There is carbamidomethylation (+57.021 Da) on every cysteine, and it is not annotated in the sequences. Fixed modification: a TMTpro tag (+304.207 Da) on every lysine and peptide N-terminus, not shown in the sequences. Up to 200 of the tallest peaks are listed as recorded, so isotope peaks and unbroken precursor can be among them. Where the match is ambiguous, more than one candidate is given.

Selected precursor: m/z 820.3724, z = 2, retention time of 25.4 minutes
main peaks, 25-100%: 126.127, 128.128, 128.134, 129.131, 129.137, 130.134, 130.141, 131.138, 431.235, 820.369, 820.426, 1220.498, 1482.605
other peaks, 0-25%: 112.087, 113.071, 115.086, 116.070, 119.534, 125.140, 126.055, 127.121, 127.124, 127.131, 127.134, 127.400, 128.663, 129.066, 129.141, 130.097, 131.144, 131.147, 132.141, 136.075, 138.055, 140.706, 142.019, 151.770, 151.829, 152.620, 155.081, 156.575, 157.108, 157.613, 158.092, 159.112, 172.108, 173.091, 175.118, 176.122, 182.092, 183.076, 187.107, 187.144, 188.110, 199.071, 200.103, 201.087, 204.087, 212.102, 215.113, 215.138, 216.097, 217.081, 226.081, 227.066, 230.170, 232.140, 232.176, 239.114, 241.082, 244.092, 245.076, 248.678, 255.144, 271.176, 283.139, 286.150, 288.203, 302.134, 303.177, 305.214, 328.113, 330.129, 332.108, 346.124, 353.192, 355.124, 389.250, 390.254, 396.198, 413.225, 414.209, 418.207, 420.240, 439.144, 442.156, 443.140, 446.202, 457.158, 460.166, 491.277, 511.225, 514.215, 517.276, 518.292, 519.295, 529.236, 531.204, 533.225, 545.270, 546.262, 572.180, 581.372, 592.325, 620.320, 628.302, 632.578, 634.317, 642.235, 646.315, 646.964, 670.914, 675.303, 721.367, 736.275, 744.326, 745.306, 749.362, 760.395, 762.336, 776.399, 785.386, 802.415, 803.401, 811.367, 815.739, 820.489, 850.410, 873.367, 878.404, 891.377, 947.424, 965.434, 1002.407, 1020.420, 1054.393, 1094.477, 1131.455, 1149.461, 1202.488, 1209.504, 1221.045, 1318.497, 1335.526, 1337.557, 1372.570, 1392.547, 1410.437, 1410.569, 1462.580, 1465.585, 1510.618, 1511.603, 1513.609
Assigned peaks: 175.118 [y1 +R], 232.140 [y2 +G], 303.177 [y3 +A], 431.235 [y4 +Q], 546.262 [y5 +D], 675.303 [y6 +E], 762.336 [y7 +S], 891.377 [y8 +E], 1020.420 [y9 +E], 1149.461 [y10 +E], 1220.498 [y11 +A], 420.240 [b1 +D], 491.277 [b2 +A], 620.320 [b3 +E], 749.362 [b4 +E], 878.404 [b5 +E], 965.434 [b6 +S], 1094.477 [b7 +E], 1209.504 [b8 +D], 1337.557 [b9 +Q], 157.108 [y1-H2O], 158.092 [y1-NH3], 215.113 [y2-NH3], 286.150 [y3-NH3], 413.225 [y4-H2O], 414.209 [y4-NH3], 529.236 [y5-NH3], 744.326 [y7-H2O], 745.306 [y7-NH3], 873.367 [y8-H2O], 1002.407 [y9-H2O], 1131.455 [y10-H2O], 1202.488 [y11-H2O], 947.424 [b6-H2O], 592.325 [a3], 721.367 [a4], 850.410 [a5], 811.367 [prec-H2O^2], 820.369 [prec^2], 129.066 [int(AG)], 172.108 [int(QA-CO)], 173.091 [int(AE-CO)], 183.076 [int(AE-H2O)], 199.071 [int(ES-H2O)], 200.103 [int(QA)], 201.087 [int(AE)], 216.097 [int(DQ-CO)], 217.081 [int(ES)], 227.066 [int(ED-H2O)], 244.092 [int(DQ)], 245.076 [int(ED)], 328.113 [int(EES-H2O)], 330.129 [int(AEE)], 332.108 [int(SED)], 346.124 [int(EES)], 460.166 [int(SEDQ)], 112.087 [imm(R-NH3)], 305.214 [cleaved tag], 126.127 [tag reporter], 127.121 [tag reporter], 127.124 [tag reporter], 127.131 [tag reporter], 127.134 [tag reporter], 128.128 [tag reporter], 128.134 [tag reporter], 129.131 [tag reporter], 129.137 [tag reporter], 129.141 [tag reporter], 130.134 [tag reporter], 130.141 [tag reporter], 131.138 [tag reporter], 131.144 [tag reporter], 131.147 [tag reporter], 132.141 [tag reporter], 176.122 [y1 13C]
Shortlist:
* DAEEESEDQAGR (confidence 99%)
Elemental formula: C58[13C]7H103N17[15N]2O30
Precursor error: +0.5 ppm
Matched intensity: 63%
Bonds covered: 11 of 11
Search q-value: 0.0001
Observed mass: 1638.730 Da
Residues the ladder does not order: none

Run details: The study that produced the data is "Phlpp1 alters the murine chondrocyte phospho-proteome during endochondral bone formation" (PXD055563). In terms of species, the sample is from Mus musculus. The enzyme used for digestion was trypsin. Tandem mass spectra were obtained on Orbitrap Fusion Lumos.